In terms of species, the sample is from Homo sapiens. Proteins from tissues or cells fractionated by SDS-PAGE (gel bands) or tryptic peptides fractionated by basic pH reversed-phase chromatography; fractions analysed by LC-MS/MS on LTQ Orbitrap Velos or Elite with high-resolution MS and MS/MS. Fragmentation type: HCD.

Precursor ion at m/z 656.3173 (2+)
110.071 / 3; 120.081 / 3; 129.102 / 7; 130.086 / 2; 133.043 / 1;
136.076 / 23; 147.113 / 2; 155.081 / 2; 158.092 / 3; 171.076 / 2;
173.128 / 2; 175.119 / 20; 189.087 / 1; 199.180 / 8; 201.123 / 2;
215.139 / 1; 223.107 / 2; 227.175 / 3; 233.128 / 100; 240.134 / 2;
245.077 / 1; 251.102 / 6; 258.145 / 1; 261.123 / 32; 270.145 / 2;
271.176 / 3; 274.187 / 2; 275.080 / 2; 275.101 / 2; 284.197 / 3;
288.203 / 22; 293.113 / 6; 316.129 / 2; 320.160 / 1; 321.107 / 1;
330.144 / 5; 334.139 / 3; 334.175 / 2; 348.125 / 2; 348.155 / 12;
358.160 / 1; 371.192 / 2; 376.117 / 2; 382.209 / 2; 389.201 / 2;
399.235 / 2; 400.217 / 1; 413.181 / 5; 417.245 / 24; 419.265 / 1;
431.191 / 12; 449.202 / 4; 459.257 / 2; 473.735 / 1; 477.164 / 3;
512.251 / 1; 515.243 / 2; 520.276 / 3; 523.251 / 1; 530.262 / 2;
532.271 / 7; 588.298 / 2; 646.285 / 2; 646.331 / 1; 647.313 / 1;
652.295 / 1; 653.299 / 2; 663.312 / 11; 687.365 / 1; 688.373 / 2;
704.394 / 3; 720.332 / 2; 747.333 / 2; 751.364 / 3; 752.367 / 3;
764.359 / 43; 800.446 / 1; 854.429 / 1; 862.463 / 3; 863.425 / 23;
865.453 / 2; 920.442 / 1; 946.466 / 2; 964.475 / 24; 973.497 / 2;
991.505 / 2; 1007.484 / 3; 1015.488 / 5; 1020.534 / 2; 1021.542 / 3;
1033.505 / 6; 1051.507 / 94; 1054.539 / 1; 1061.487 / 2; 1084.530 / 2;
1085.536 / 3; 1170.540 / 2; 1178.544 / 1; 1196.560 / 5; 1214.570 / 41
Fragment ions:
175.119  y1
288.203  y2
417.245  y3
532.271  y4
663.312  y5
764.359  y6
863.425  y7
964.475  y8
1051.507  y9
1214.570  y10
261.123  b2
348.155  b3
449.202  b4
158.092  y1-NH3
271.176  y2-NH3
399.235  y3-H2O
400.217  y3-NH3
515.243  y4-NH3
646.285  y5-NH3
747.333  y6-NH3
946.466  y8-H2O
473.735  y8-H2O++
1033.505  y9-H2O
1196.560  y10-H2O
330.144  b3-H2O
431.191  b4-H2O
530.262  b5-H2O
233.128  a2
320.160  a3
647.313  precursor-H2O++
171.076  int(ST-H2O)
173.128  int(TV-CO)
189.087  int(ST)
201.123  int(TV)
223.107  int(YS-CO)
245.077  int(DE)
251.102  int(YS)
358.160  int(DEL)
376.117  int(MDE)
389.201  int(STVT)
477.164  int(TMDE)
136.076  Y immonium
Top hit: PYSTVTMDELR
Estimated confidence: 99%
Modifications: none; Calculated monoisotopic mass: 1310.6177 Da; Precursor mass error: +1.8 ppm; Matched intensity: 80%; Backbone bonds with an ion: 10 of 10; From protein: Alpha-actinin-2 (ACTN2, P35609); Protein positions: 598-608